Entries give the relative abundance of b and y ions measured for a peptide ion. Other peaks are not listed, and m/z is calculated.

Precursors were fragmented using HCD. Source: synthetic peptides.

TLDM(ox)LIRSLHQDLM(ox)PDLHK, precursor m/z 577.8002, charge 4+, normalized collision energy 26
147.113[3](y1+)  215.139[14](b2+)  305.171[6](y5++)  397.256[3](y3+)
435.231[3](y7++)  480.582[4](b12+++)  512.283[1](y4+)  518.277[2](b13+++)
556.774[3](y9++)  567.288[6](b14+++)  609.336[19](y5+)  625.303[2](y10++)
660.345[5](y16+++)  698.687[100](y17+++)  720.369[12](b12++)  721.363[1](b18+++)
736.382[15](y18+++)  756.371[3](y6+)  776.911[15](b13++)  850.429[4](b14++)
859.954[1](y14++)  956.469[2](b16++)  984.482[2](y8+)  1059.587[1](b9+)

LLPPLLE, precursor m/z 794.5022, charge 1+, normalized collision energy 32
227.175[3](b2+)  261.145[2](y2+)  324.228[3](b3+)  421.281[10](b4+)
471.281[9](y4+)  534.365[2](b5+)  568.334[100](y5+)  647.449[2](b6+)

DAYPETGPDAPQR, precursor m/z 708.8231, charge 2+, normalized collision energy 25
187.071[3](b2+)  350.135[5](b3+)  400.230[5](y3+)  471.267[5](y4+)
534.259[100](y10++)  615.791[19](y11++)  677.278[2](b6+)  683.347[6](y6+)
740.369[11](y7+)  841.416[11](y8+)  970.459[4](y9+)  1017.416[1](b10+)
1067.512[37](y10+)

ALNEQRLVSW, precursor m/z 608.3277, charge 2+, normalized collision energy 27
185.128[17](b2+)  205.097[40](y1+)  292.129[100](y2+)  299.171[6](b3+)
356.690[6](b6++)  391.198[3](y3+)  413.233[5](b7++)  428.214[3](b4+)
462.767[2](b8++)  506.283[2](b9++)  516.267[3](y8++)  572.809[1](y9++)
660.383[7](y5+)  712.374[7](b6+)  788.441[13](y6+)  825.458[14](b7+)
917.484[13](y7+)  924.526[63](b8+)  1011.558[20](b9+)  1031.527[32](y8+)

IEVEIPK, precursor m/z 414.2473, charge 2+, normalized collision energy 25
147.113[3](y1+)  243.134[63](b2+)  244.166[66](y2+)  293.184[2](y5++)
342.202[6](b3+)  357.250[10](y3+)  471.245[6](b4+)  486.292[12](y4+)
584.329[1](b5+)  585.361[100](y5+)  714.403[65](y6+)

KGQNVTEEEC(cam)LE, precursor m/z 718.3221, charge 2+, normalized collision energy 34
148.060[84](y1+)  186.124[9](b2+)  261.145[99](y2+)  314.182[16](b3+)
379.196[3](b7++)  421.175[19](y3+)  428.225[13](b4+)  443.717[11](b8++)
508.238[10](b9++)  527.294[80](b5+)  628.341[45](b6+)  757.384[78](b7+)
886.427[89](b8+)  1015.469[100](b9+)  1175.500[62](b10+)  1288.584[5](b11+)

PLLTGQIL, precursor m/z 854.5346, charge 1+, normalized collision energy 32
132.102[4](y1+)  211.144[89](b2+)  245.186[5](y2+)  324.228[63](b3+)
373.245[5](y3+)  425.276[37](b4+)  430.266[2](y4+)  482.297[16](b5+)
531.314[9](y5+)  610.356[100](b6+)  644.398[6](y6+)  723.440[44](b7+)

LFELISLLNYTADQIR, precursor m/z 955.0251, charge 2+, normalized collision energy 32
175.119[22](y1+)  261.160[52](b2+)  288.203[5](y2+)  390.202[90](b3+)
416.262[35](y3+)  503.286[37](b4+)  531.289[10](y4+)  602.326[13](y5+)
616.370[6](b5+)  703.373[28](y6+)  816.487[3](b7+)  866.437[25](y7+)
980.480[66](y8+)  1093.564[68](y9+)  1206.648[32](y10+)  1293.680[100](y11+)
1406.764[35](y12+)  1519.848[9](y13+)  1648.891[5](y14+)  1734.931[1](b15+)

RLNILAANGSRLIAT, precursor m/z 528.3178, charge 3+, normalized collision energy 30
120.066[58](y1+)  191.103[29](y2+)  305.705[23](b5++)  341.224[15](b6++)
376.742[4](b7++)  384.235[18](b3+)  462.275[5](b9++)  497.319[100](b4+)
573.372[2](y5+)  583.841[23](b11++)  610.404[45](b5+)  640.383[40](b12++)
660.404[10](y6+)  681.441[62](b6+)  696.925[80](b13++)  717.425[30](y7+)
732.444[66](b14++)  752.478[22](b7+)  831.468[34](y8+)  866.521[2](b8+)
902.505[16](y9+)  973.543[14](y10+)

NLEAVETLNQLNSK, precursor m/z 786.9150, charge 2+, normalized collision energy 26
147.113[5](y1+)  228.134[100](b2+)  234.145[19](y2+)  348.188[36](y3+)
357.177[63](b3+)  428.214[77](b4+)  461.272[19](y4+)  523.777[1](y9++)
527.282[34](b5+)  573.312[3](y10++)  589.330[12](y5+)  656.325[12](b6+)
673.352[7](y12++)  703.373[47](y6+)  729.894[2](y13++)  757.373[9](b7+)
816.457[26](y7+)  870.457[4](b8+)  917.505[50](y8+)  984.500[2](b9+)
1046.548[95](y9+)  1112.558[5](b10+)  1145.616[51](y10+)  1216.653[52](y11+)
1225.642[5](b11+)  1339.685[2](b12+)  1345.696[37](y12+)

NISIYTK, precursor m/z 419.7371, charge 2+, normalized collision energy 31
147.113[32](y1+)  228.134[15](b2+)  248.160[70](y2+)  315.166[2](b3+)
411.224[78](y3+)  524.308[15](y4+)  611.340[100](y5+)  724.424[5](y6+)

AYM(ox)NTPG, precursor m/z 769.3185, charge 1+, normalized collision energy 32
173.092[57](y2+)  235.108[41](b2+)  274.140[20](y3+)  382.143[100](b3+)
496.186[33](b4+)  597.234[86](b5+)